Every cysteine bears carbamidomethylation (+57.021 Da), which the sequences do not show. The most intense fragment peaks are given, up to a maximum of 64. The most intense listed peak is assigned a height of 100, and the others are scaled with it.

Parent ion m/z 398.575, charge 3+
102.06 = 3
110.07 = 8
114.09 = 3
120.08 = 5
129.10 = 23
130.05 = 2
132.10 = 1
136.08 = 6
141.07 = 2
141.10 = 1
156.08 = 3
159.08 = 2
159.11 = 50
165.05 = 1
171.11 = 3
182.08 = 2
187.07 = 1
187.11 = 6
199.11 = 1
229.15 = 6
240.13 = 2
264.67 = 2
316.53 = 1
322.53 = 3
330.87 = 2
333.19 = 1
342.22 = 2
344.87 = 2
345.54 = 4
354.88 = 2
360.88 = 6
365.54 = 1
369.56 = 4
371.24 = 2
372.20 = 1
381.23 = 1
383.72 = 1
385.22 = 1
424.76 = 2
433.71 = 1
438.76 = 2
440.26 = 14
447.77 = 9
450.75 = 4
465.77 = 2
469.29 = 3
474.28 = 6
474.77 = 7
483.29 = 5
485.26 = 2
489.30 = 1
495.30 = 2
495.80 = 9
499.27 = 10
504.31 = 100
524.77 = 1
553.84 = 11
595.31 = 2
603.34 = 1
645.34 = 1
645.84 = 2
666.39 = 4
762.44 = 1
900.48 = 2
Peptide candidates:
  SVKGRPRPSPL (99%)
Elemental formula: C52H92N18O14
Calculated monoisotopic mass: 1192.7040 Da
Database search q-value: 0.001
From protein: Inverted formin-2 (INF2, Q27J81)
Protein positions: 343-353
Taxon: Homo sapiens
Interpreted peaks: 114.09 [y1-H2O]; 132.10 [y1]; 159.11 [a2]; 187.11 [b2]; 229.15 [y2]; 264.67 [b5++]; 342.22 [internal KGR]; 369.56 [y10+++]; 440.26 [y8++]; 474.28 [b9-H2O++]; 474.77 [b9-NH3++]; 483.29 [b9++]; 495.30 [y9-H2O++]; 495.80 [y9-NH3++]; 504.31 [y9++]; 553.84 [y10++]; 666.39 [y6]

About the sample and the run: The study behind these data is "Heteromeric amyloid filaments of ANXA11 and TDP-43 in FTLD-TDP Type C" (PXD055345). The sample is from Homo sapiens. Sample details: material: prefrontal cortex, sarkosyl-insoluble filament extract; clinical group: FTLD-TDP type C; extract: sarkosyl-insoluble, chymotrypsin digest; fraction: 1. Digest: chymotrypsin. How were the spectra acquired? On Q Exactive Plus, using HCD.